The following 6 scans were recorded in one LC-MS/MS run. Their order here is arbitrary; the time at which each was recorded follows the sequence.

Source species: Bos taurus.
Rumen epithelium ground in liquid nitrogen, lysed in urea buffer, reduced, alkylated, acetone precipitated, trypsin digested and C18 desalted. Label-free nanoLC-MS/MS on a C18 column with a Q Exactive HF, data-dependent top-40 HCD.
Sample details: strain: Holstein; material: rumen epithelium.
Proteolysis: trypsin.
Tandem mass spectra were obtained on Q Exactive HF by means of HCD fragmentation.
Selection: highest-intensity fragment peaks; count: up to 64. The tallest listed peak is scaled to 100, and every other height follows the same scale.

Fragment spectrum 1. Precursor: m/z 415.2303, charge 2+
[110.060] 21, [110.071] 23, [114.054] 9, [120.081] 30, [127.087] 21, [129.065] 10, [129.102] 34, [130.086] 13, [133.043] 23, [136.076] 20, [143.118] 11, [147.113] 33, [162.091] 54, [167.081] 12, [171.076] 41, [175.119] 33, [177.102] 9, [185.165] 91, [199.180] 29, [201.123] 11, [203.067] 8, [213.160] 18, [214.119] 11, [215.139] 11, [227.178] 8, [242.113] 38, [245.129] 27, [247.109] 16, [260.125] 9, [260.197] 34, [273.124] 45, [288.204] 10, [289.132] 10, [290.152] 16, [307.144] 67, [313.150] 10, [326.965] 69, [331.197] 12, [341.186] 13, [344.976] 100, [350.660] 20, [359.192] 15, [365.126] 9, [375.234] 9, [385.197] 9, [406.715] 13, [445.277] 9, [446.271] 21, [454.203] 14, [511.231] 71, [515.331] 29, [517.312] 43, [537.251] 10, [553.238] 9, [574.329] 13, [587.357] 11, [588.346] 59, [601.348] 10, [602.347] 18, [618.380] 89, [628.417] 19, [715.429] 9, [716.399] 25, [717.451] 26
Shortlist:
  [Acetyl]-AGAAAASIR	0.99
Matched peaks:
[110.060] 21 (n/a), [110.071] 23 (n/a), [114.054] 9 (b1), [120.081] 30 (n/a), [127.087] 21 (n/a), [129.065] 10 (n/a), [129.102] 34 (n/a), [130.086] 13 (n/a), [133.043] 23 (n/a), [136.076] 20 (n/a), [143.118] 11 (n/a), [147.113] 33 (n/a), [162.091] 54 (n/a), [167.081] 12 (n/a), [171.076] 41 (b2), [175.119] 33 (y1), [177.102] 9 (n/a), [185.165] 91 (n/a), [199.180] 29 (n/a), [201.123] 11 (n/a), [203.067] 8 (n/a), [213.160] 18 (n/a), [214.119] 11 (a3), [215.139] 11 (n/a), [227.178] 8 (n/a), [242.113] 38 (b3), [245.129] 27 (n/a), [247.109] 16 (n/a), [260.125] 9 (n/a), [260.197] 34 (n/a), [273.124] 45 (n/a), [288.204] 10 (y2), [289.132] 10 (n/a), [290.152] 16 (n/a), [307.144] 67 (n/a), [313.150] 10 (b4), [326.965] 69 (n/a), [331.197] 12 (n/a), [341.186] 13 (n/a), [344.976] 100 (n/a), [350.660] 20 (n/a), [359.192] 15 (n/a), [365.126] 9 (n/a), [375.234] 9 (y3), [385.197] 9 (n/a), [406.715] 13 (prec-17^2), [445.277] 9 (n/a), [446.271] 21 (y4), [454.203] 14 (n/a), [511.231] 71 (n/a), [515.331] 29 (n/a), [517.312] 43 (y5), [537.251] 10 (n/a), [553.238] 9 (n/a), [574.329] 13 (n/a), [587.357] 11 (n/a), [588.346] 59 (y6), [601.348] 10 (n/a), [602.347] 18 (n/a), [618.380] 89 (n/a), [628.417] 19 (n/a), [715.429] 9 (n/a), [716.399] 25 (y8), [717.451] 26 (n/a)
Recorded at 21.7 min

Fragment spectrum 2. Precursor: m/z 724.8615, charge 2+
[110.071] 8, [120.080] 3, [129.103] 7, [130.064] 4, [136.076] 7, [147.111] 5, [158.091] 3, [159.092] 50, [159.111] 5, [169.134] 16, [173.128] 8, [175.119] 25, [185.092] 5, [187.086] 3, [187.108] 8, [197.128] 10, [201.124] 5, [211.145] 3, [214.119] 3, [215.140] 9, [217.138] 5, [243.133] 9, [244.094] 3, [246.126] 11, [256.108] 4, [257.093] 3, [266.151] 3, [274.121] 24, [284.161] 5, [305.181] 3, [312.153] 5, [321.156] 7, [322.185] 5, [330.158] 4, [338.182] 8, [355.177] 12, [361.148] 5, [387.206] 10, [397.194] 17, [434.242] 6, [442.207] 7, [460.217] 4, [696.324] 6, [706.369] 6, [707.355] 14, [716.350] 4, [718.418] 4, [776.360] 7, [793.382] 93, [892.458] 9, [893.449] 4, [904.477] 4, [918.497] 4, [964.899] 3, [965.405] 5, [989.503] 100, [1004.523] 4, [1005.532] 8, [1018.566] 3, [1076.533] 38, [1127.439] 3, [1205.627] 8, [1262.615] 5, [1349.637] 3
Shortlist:
  VSWSPVPGATEYR	0.99
Matched peaks:
[110.071] 8 (n/a), [120.080] 3 (n/a), [129.103] 7 (n/a), [130.064] 4 (n/a), [136.076] 7 (Y immonium), [147.111] 5 (n/a), [158.091] 3 (y1-17), [159.092] 50 (W immonium), [159.111] 5 (a2), [169.134] 16 (int PV-28), [173.128] 8 (n/a), [175.119] 25 (y1), [185.092] 5 (int SP), [187.086] 3 (n/a), [187.108] 8 (b2), [197.128] 10 (int PV), [201.124] 5 (n/a), [211.145] 3 (n/a), [214.119] 3 (n/a), [215.140] 9 (n/a), [217.138] 5 (n/a), [243.133] 9 (n/a), [244.094] 3 (n/a), [246.126] 11 (n/a), [256.108] 4 (n/a), [257.093] 3 (n/a), [266.151] 3 (int SPV-18), [274.121] 24 (n/a), [284.161] 5 (int SPV), [305.181] 3 (n/a), [312.153] 5 (n/a), [321.156] 7 (y2-17), [322.185] 5 (n/a), [330.158] 4 (n/a), [338.182] 8 (y2), [355.177] 12 (b3-18), [361.148] 5 (int SWS), [387.206] 10 (n/a), [397.194] 17 (y7^2), [434.242] 6 (n/a), [442.207] 7 (b4-18), [460.217] 4 (b4), [696.324] 6 (y6), [706.369] 6 (n/a), [707.355] 14 (n/a), [716.350] 4 (prec-17^2), [718.418] 4 (n/a), [776.360] 7 (y7-17), [793.382] 93 (y7), [892.458] 9 (y8), [893.449] 4 (n/a), [904.477] 4 (n/a), [918.497] 4 (n/a), [964.899] 3 (n/a), [965.405] 5 (n/a), [989.503] 100 (y9), [1004.523] 4 (n/a), [1005.532] 8 (n/a), [1018.566] 3 (n/a), [1076.533] 38 (y10), [1127.439] 3 (n/a), [1205.627] 8 (n/a), [1262.615] 5 (y11), [1349.637] 3 (y12)
Recorded at 36.9 min

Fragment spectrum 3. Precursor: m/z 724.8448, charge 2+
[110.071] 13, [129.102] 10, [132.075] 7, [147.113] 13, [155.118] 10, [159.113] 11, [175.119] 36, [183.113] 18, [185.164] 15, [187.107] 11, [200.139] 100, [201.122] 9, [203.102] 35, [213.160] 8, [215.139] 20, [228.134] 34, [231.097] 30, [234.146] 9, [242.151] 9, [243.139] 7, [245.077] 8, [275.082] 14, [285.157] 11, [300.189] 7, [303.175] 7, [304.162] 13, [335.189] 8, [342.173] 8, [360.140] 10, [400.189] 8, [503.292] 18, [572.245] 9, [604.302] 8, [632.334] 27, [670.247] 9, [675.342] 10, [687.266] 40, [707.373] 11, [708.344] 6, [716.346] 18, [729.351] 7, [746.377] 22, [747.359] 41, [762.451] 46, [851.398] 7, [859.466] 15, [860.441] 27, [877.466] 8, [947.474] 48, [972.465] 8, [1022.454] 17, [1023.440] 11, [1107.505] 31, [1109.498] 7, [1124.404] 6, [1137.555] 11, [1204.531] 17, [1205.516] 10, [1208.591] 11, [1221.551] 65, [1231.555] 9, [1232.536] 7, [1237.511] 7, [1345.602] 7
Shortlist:
  NINC[Carbamidomethyl]SIDESLQR	0.99
Matched peaks:
[110.071] 13 (n/a), [129.102] 10 (n/a), [132.075] 7 (n/a), [147.113] 13 (n/a), [155.118] 10 (n/a), [159.113] 11 (n/a), [175.119] 36 (y1), [183.113] 18 (int SI-18), [185.164] 15 (n/a), [187.107] 11 (n/a), [200.139] 100 (a2), [201.122] 9 (int SI), [203.102] 35 (n/a), [213.160] 8 (n/a), [215.139] 20 (n/a), [228.134] 34 (b2), [231.097] 30 (n/a), [234.146] 9 (n/a), [242.151] 9 (int LQ), [243.139] 7 (n/a), [245.077] 8 (int DE), [275.082] 14 (int NC[Carbamidomethyl]), [285.157] 11 (n/a), [300.189] 7 (n/a), [303.175] 7 (y2), [304.162] 13 (n/a), [335.189] 8 (n/a), [342.173] 8 (b3), [360.140] 10 (n/a), [400.189] 8 (n/a), [503.292] 18 (y4), [572.245] 9 (n/a), [604.302] 8 (n/a), [632.334] 27 (y5), [670.247] 9 (n/a), [675.342] 10 (n/a), [687.266] 40 (n/a), [707.373] 11 (n/a), [708.344] 6 (n/a), [716.346] 18 (n/a), [729.351] 7 (y6-18), [746.377] 22 (n/a), [747.359] 41 (y6), [762.451] 46 (n/a), [851.398] 7 (n/a), [859.466] 15 (n/a), [860.441] 27 (y7), [877.466] 8 (n/a), [947.474] 48 (y8), [972.465] 8 (n/a), [1022.454] 17 (n/a), [1023.440] 11 (n/a), [1107.505] 31 (y9), [1109.498] 7 (n/a), [1124.404] 6 (n/a), [1137.555] 11 (n/a), [1204.531] 17 (y10-17), [1205.516] 10 (n/a), [1208.591] 11 (n/a), [1221.551] 65 (y10), [1231.555] 9 (n/a), [1232.536] 7 (n/a), [1237.511] 7 (n/a), [1345.602] 7 (n/a)
Recorded at 26.6 min

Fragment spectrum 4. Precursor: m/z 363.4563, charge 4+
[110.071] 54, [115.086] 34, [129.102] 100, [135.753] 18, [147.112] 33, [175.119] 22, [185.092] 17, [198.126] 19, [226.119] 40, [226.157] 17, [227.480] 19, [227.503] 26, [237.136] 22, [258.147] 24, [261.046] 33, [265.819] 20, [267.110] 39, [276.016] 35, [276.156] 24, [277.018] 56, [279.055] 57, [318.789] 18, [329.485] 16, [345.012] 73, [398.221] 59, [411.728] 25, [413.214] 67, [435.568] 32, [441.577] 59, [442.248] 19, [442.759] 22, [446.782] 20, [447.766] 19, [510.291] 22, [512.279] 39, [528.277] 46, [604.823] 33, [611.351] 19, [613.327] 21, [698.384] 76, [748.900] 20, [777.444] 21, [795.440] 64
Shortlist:
  KPQSSKPSVVHEK	0.99
Matched peaks:
[110.071] 54 (H immonium), [115.086] 34 (n/a), [129.102] 100 (y1-18), [135.753] 18 (n/a), [147.112] 33 (y1), [175.119] 22 (n/a), [185.092] 17 (int PS), [198.126] 19 (n/a), [226.119] 40 (int PQ), [226.157] 17 (b2), [227.480] 19 (n/a), [227.503] 26 (n/a), [237.136] 22 (int VH), [258.147] 24 (y2-18), [261.046] 33 (n/a), [265.819] 20 (y7^3), [267.110] 39 (int HE), [276.016] 35 (n/a), [276.156] 24 (y2), [277.018] 56 (n/a), [279.055] 57 (n/a), [318.789] 18 (n/a), [329.485] 16 (n/a), [345.012] 73 (n/a), [398.221] 59 (y7^2), [411.728] 25 (b8-18^2), [413.214] 67 (y3), [435.568] 32 (b12^3), [441.577] 59 (y12^3), [442.248] 19 (n/a), [442.759] 22 (n/a), [446.782] 20 (n/a), [447.766] 19 (n/a), [510.291] 22 (n/a), [512.279] 39 (y4), [528.277] 46 (b5), [604.823] 33 (y11-17^2), [611.351] 19 (y5), [613.327] 21 (y11^2), [698.384] 76 (y6), [748.900] 20 (n/a), [777.444] 21 (n/a), [795.440] 64 (y7)
Recorded at 6.5 min

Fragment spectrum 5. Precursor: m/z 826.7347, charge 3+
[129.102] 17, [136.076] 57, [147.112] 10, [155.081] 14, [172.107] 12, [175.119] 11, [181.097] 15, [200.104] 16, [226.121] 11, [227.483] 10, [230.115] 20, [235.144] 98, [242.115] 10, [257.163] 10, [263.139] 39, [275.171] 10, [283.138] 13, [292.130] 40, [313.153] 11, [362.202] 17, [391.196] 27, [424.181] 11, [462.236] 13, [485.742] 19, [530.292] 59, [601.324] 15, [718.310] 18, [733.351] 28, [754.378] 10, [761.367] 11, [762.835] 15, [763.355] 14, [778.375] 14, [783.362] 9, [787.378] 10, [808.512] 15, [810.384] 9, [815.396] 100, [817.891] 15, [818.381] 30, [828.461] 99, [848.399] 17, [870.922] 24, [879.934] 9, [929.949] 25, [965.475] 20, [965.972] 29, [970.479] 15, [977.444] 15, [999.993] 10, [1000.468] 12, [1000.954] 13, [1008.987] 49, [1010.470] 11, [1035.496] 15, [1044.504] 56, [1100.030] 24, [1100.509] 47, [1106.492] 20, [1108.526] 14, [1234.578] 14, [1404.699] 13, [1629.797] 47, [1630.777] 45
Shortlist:
  VYQASATQPQGLKEESC[Carbamidomethyl]APASQK	0.99
Matched peaks:
[129.102] 17 (y1-18), [136.076] 57 (Y immonium), [147.112] 10 (y1), [155.081] 14 (n/a), [172.107] 12 (int QA-28), [175.119] 11 (n/a), [181.097] 15 (n/a), [200.104] 16 (int QA), [226.121] 11 (int QP), [227.483] 10 (n/a), [230.115] 20 (int TQ), [235.144] 98 (a2), [242.115] 10 (n/a), [257.163] 10 (y2-18), [263.139] 39 (b2), [275.171] 10 (y2), [283.138] 13 (int PQG), [292.130] 40 (int YQ), [313.153] 11 (n/a), [362.202] 17 (y3), [391.196] 27 (b3), [424.181] 11 (n/a), [462.236] 13 (b4), [485.742] 19 (n/a), [530.292] 59 (y5), [601.324] 15 (y6), [718.310] 18 (n/a), [733.351] 28 (n/a), [754.378] 10 (n/a), [761.367] 11 (y7), [762.835] 15 (n/a), [763.355] 14 (n/a), [778.375] 14 (n/a), [783.362] 9 (n/a), [787.378] 10 (n/a), [808.512] 15 (n/a), [810.384] 9 (n/a), [815.396] 100 (y15^2), [817.891] 15 (n/a), [818.381] 30 (n/a), [828.461] 99 (n/a), [848.399] 17 (y8), [870.922] 24 (y16-17^2), [879.934] 9 (n/a), [929.949] 25 (y17^2), [965.475] 20 (y18^2), [965.972] 29 (y18^2 iso1), [970.479] 15 (n/a), [977.444] 15 (y9), [999.993] 10 (y19-18^2), [1000.468] 12 (y19-17^2), [1000.954] 13 (n/a), [1008.987] 49 (y19^2), [1010.470] 11 (n/a), [1035.496] 15 (y20-18^2), [1044.504] 56 (y20^2), [1100.030] 24 (y21-17^2), [1100.509] 47 (n/a), [1106.492] 20 (y10), [1108.526] 14 (y21^2), [1234.578] 14 (y11), [1404.699] 13 (y13), [1629.797] 47 (y15), [1630.777] 45 (b15)
Recorded at 16.9 min

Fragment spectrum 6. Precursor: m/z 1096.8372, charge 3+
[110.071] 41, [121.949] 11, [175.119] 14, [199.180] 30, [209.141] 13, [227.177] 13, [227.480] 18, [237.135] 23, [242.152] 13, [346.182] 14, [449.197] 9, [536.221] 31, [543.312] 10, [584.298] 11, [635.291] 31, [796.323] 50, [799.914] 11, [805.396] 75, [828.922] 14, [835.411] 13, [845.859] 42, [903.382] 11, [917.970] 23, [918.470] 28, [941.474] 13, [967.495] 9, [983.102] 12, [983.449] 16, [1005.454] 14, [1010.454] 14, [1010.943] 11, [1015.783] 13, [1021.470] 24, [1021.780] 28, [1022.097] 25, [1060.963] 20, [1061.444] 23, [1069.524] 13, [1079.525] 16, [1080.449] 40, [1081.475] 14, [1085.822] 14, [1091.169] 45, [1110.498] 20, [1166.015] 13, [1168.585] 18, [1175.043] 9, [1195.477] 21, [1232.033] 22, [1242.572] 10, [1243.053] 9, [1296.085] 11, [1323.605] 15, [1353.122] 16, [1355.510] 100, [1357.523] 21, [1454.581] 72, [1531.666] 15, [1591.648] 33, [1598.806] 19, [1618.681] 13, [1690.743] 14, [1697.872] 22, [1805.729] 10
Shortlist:
  LIDNQNKDQVTTLDVHVC[Carbamidomethyl]DC[Carbamidomethyl]DGIVSNC[Carbamidomethyl]R	0.99
Matched peaks:
[110.071] 41 (H immonium), [121.949] 11 (n/a), [175.119] 14 (y1), [199.180] 30 (a2), [209.141] 13 (int VH-28), [227.177] 13 (b2), [227.480] 18 (n/a), [237.135] 23 (int VH), [242.152] 13 (n/a), [346.182] 14 (n/a), [449.197] 9 (y3), [536.221] 31 (y4), [543.312] 10 (n/a), [584.298] 11 (b5), [635.291] 31 (y5), [796.323] 50 (y13^2), [799.914] 11 (b14^2), [805.396] 75 (y7), [828.922] 14 (n/a), [835.411] 13 (n/a), [845.859] 42 (y14^2), [903.382] 11 (y15^2), [917.970] 23 (b16^2), [918.470] 28 (b16^2 iso1), [941.474] 13 (b8), [967.495] 9 (b17^2), [983.102] 12 (y25^3), [983.449] 16 (n/a), [1005.454] 14 (n/a), [1010.454] 14 (y17^2), [1010.943] 11 (n/a), [1015.783] 13 (n/a), [1021.470] 24 (n/a), [1021.780] 28 (n/a), [1022.097] 25 (n/a), [1060.963] 20 (y18^2), [1061.444] 23 (n/a), [1069.524] 13 (b9), [1079.525] 16 (n/a), [1080.449] 40 (y9), [1081.475] 14 (n/a), [1085.822] 14 (n/a), [1091.169] 45 (prec-17^3), [1110.498] 20 (y19^2), [1166.015] 13 (y20-17^2), [1168.585] 18 (b10), [1175.043] 9 (n/a), [1195.477] 21 (y10), [1232.033] 22 (y21^2), [1242.572] 10 (b21^2), [1243.053] 9 (n/a), [1296.085] 11 (y22^2), [1323.605] 15 (n/a), [1353.122] 16 (y23^2), [1355.510] 100 (y11), [1357.523] 21 (n/a), [1454.581] 72 (y12), [1531.666] 15 (y26^2), [1591.648] 33 (y13), [1598.806] 19 (b14), [1618.681] 13 (n/a), [1690.743] 14 (y14), [1697.872] 22 (b15), [1805.729] 10 (y15)
Recorded at 34.3 min